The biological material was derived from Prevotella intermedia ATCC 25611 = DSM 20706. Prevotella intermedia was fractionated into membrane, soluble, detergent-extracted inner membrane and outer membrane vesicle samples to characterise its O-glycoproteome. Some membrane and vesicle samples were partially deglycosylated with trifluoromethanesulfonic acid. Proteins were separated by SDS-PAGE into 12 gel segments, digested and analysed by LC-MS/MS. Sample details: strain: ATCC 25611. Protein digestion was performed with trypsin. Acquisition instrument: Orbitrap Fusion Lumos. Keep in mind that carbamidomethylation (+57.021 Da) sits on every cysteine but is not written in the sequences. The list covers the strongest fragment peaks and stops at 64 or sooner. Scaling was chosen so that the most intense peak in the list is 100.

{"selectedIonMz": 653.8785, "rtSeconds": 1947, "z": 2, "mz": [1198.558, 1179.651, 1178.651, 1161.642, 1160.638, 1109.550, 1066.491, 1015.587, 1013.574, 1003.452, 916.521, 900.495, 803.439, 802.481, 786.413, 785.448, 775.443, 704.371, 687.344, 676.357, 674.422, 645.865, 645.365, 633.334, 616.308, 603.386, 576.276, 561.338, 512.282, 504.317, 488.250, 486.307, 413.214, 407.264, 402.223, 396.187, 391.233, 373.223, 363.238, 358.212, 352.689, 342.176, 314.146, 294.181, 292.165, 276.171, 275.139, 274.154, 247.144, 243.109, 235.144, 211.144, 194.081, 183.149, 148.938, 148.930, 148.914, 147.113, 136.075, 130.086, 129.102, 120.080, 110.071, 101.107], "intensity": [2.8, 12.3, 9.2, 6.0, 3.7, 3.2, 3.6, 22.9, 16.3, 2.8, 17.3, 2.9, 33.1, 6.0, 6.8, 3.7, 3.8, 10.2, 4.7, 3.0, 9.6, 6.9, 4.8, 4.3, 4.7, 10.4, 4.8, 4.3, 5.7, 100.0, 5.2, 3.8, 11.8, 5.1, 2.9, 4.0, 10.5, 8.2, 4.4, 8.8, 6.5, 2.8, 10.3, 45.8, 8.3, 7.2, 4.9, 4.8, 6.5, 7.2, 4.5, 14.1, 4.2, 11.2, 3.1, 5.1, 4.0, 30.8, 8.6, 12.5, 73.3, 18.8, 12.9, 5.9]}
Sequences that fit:
  KYVNQAVPLFK: firm, 99%
Modifications: none
Formula: C63H99N15O15
Mass error: -1.6 ppm
Explained intensity: 89%
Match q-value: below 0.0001
Protein: Succinate--CoA ligase [ADP-forming] subunit beta (sucC, A0A1P8JJ18)
Position in protein: 165-175
Stretches of unproven order: none
Peaks accounted for: y4 at 504.317 | y1-H2O at 129.102 | y2 at 294.181 | b7 at 803.439 | y1 at 147.113 | y9 at 1015.587 | Imm-F at 120.080 | y8 at 916.521 | b9 at 1013.574 | int. PL at 211.144 | y1-NH3 at 130.086 | y10 isotope at 1179.651 | int. VNQA at 413.214 | int. PL-CO at 183.149 | b3 at 391.233 | y5 at 603.386 | int. NQA at 314.146 | b6 at 704.371 | y6 at 674.422 | y10 at 1178.651 | int. PLF at 358.212 | Imm-Y at 136.075 | b2 at 292.165 | b3-H2O at 373.223 | int. NQ at 243.109 | y2-H2O at 276.171 | precursor-NH3^2+ isotope at 645.865 | b7-NH3 at 786.413 | b6^2+ at 352.689 | y7 at 802.481 | a1 at 101.107 | b4-NH3 at 488.250 | y3 at 407.264 | b2-NH3 at 275.139 | b2-H2O at 274.154 | precursor-NH3^2+ at 645.365 | b6-NH3 at 687.344 | b5-NH3 at 616.308 | a3 at 363.238 | b5 at 633.334 | y4-H2O at 486.307 | a7 at 775.443 | b10 at 1160.638 | y7-NH3 at 785.448 | b7^2+ at 402.223 | b8 at 900.495 | int. VNQ at 342.176